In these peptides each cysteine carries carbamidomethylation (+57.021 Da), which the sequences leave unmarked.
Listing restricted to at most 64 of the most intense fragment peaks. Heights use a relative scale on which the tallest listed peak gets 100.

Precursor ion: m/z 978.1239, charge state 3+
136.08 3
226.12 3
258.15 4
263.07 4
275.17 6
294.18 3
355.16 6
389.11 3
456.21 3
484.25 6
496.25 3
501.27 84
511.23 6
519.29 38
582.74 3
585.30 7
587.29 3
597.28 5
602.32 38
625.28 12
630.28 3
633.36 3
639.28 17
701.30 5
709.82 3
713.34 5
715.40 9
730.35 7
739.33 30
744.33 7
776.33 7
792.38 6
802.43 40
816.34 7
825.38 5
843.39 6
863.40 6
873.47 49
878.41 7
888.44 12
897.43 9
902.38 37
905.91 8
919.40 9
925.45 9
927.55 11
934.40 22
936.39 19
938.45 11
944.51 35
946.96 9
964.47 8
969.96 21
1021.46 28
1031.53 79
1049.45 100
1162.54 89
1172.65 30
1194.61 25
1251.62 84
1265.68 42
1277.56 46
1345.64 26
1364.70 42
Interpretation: IDCVHNYFIDM[Oxidation]GSLGYSAASITPEQK
Confidence: 99%
Monoisotopic mass: 2931.3419 Da
Error: +2.7 ppm
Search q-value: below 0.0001
Taxon: Toxoplasma gondii
Assignments: 1049.45: b8 | 1162.54: b9 | 501.27: y4 | 1251.62: y12 | 1031.53: y10 | 873.47: y8 | 1277.56: b10 | 1364.70: y13 | 802.43: y7 | 602.32: y5 | 902.38: b7 | 944.51: y9 | 739.33: b6 | 1021.46: b18-H2O^2 | 1194.61: y11 | 639.28: b10^2 | 625.28: b5 | 715.40: y6 | 585.30: y5-NH3 | 355.16: internal PEQ | 275.17: y2 | 597.28: a5 | 258.15: y2-NH3 | 263.07: internal DM[Oxidation] | 630.28: b10-H2O^2 | 456.21: internal TPEQ | 136.08: imm(Y)

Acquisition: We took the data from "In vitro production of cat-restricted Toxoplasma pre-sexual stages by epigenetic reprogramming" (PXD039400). Organisms in this study: Homo sapiens and Toxoplasma gondii RH. Recorded for this sample: strain: RH AP2XII-1 mAID / AP2XI-2 mAID; material: infected human foreskin fibroblast cells; genotype: AP2XII-1 and AP2XI-2 conditional double knockdown (auxin-inducible degron); treatment: indole-3-acetic acid (AP2 depletion); time: 48 h; medium: DMEM with 10% fetal bovine serum. The proteins had been digested by trypsin. Instrument of acquisition: Q Exactive HF.